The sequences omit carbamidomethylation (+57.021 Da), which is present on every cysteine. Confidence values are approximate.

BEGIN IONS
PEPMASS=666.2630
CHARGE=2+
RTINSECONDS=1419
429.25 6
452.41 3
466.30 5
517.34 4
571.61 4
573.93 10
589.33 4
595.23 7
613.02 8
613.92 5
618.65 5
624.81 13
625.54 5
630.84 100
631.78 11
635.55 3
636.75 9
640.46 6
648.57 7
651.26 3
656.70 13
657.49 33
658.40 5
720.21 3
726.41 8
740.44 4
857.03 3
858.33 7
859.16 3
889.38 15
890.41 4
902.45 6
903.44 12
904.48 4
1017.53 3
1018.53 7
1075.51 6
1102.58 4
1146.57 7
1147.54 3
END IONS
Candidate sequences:
  ANAGEYMECMR [0.99]
Mods: only the fixed ones | Mass error: +0.8 ppm | Intensity explained: 57% | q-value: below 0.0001 | Taxon: Eubacterium limosum | Observed mass: 1330.511 Da | Residues the ladder does not order: C9-R11
Interpreted peaks: 466.30: y3 | 595.23: y4 | 726.41: y5 | 889.38: y6 | 1018.53: y7 | 1075.51: y8 | 1146.57: y9 | 573.93: y9++ | 630.84: y10++ | 589.33: b6-NH3 | 657.49: precursor-H2O++ | 890.41: y6 isotope | 1147.54: y9 isotope

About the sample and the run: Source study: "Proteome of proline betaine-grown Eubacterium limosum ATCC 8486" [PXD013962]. Biological source: Eubacterium limosum. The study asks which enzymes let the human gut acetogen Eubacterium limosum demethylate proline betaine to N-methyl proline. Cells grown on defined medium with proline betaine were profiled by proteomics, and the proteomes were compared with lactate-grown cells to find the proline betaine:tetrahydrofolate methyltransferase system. The sample: strain: ATCC 8486; material: cells; medium: defined medium with 50 mM proline betaine; treatment: growth substrate proline betaine. The digest was prepared with trypsin. Analysis was carried out on Orbitrap Fusion. The fragment scans are low resolution (about ±0.5 m/z).